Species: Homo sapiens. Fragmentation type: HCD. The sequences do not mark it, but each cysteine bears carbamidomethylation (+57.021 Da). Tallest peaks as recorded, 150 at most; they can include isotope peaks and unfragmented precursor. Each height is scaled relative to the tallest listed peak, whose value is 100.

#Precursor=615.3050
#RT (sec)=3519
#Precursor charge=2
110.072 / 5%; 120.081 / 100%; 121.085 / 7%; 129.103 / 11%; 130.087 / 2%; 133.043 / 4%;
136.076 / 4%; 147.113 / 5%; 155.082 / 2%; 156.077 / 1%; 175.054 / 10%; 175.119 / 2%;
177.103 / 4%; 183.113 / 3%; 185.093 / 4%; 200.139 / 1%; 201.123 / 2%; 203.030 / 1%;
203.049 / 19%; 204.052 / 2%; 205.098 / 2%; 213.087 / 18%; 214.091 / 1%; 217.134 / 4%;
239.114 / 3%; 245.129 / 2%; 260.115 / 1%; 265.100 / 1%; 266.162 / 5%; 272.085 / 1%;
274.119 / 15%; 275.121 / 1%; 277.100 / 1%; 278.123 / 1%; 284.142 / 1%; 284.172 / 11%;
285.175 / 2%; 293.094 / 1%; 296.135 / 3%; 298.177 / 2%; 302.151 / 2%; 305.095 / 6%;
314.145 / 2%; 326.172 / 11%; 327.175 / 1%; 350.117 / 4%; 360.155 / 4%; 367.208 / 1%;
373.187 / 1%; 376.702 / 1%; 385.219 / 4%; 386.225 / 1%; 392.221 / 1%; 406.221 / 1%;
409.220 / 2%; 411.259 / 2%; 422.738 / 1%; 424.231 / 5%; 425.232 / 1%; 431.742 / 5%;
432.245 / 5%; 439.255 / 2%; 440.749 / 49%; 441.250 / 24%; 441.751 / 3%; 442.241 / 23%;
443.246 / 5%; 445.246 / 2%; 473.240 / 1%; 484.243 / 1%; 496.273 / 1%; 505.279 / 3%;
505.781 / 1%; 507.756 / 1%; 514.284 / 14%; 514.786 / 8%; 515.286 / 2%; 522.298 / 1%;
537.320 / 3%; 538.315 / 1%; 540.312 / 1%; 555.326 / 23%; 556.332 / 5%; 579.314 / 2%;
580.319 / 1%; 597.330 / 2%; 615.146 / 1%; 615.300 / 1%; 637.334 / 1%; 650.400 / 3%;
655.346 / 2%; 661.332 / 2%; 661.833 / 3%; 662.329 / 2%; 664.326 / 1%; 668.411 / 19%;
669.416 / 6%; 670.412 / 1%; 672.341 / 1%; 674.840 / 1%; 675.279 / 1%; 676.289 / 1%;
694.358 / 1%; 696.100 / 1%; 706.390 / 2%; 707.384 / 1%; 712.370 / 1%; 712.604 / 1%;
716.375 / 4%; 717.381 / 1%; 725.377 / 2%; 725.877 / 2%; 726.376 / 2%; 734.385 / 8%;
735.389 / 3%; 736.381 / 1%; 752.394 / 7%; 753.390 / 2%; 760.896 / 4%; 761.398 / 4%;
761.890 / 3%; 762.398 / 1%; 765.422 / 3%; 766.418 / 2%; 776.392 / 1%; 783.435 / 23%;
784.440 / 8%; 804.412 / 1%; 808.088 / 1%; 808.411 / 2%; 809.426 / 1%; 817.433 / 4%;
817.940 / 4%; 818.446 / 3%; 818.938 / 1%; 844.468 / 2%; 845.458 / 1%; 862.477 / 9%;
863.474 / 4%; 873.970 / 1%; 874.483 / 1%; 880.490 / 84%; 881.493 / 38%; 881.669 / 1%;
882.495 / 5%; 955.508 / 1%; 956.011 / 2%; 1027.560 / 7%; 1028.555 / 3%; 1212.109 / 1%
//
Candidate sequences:
* (+42.01)-CFPDIIGTHK, 99%
PTMs: acetylation on the N-terminus | Elemental formula: C55H84N14O16S | Matched intensity: 80% | Protein match: Sorting nexin-9 (SNX9, Q9Y5X1) | Residues: 502-511 | Protein's organism: Homo sapiens | Measured neutral mass: 1228.595 Da
Peak annotations: 110.072: imm H; 120.081: imm F; 121.085: imm F iso1; 129.103: y1-H2O; 130.087: y1-NH3; 133.043: imm C(cam); 147.113: y1; 175.054: a1; 185.093: PD-CO internal; 203.049: b1; 204.052: b1 iso1; 213.087: PD internal; 214.091: PD internal iso1; 217.134: FP-CO internal; 239.114: TH internal; 245.129: FP internal; 266.162: y2-H2O; 278.123: GTH-H2O internal; 284.172: y2; 285.175: y2 iso1; 296.135: GTH internal; 326.172: PDI internal; 327.175: PDI internal iso1; 350.117: b2; 360.155: FPD internal; 367.208: y3-H2O; 385.219: y3; 386.225: y3 iso1; 392.221: y7++; 409.220: IGTH internal; 424.231: y4-H2O; 425.232: y4-H2O iso1; 431.742: y8-H2O++; 432.245: y8-H2O++ iso1; 439.255: PDII internal; 440.749: y8++; 441.250: y8++ iso1; 441.751: y8++ iso2; 442.241: y4; 443.246: y4 iso1; 473.240: FPDI internal; 496.273: PDIIG internal; 505.279: y9-H2O++; 505.781: y9-H2O++ iso1; 514.284: y9++; 514.786: y9++ iso1; 515.286: y9++ iso2; 537.320: y5-H2O; 555.326: y5; 556.332: y5 iso1; 615.300: prec++; 650.400: y6-H2O; 668.411: y6; 669.416: y6 iso1; 675.279: b5; 765.422: y7-H2O; 783.435: y7; 784.440: y7 iso1; 862.477: y8-H2O; 863.474: y8-H2O iso1; 880.490: y8; 881.493: y8 iso1; 882.495: y8 iso2; 1027.560: y9; 1028.555: y9 iso1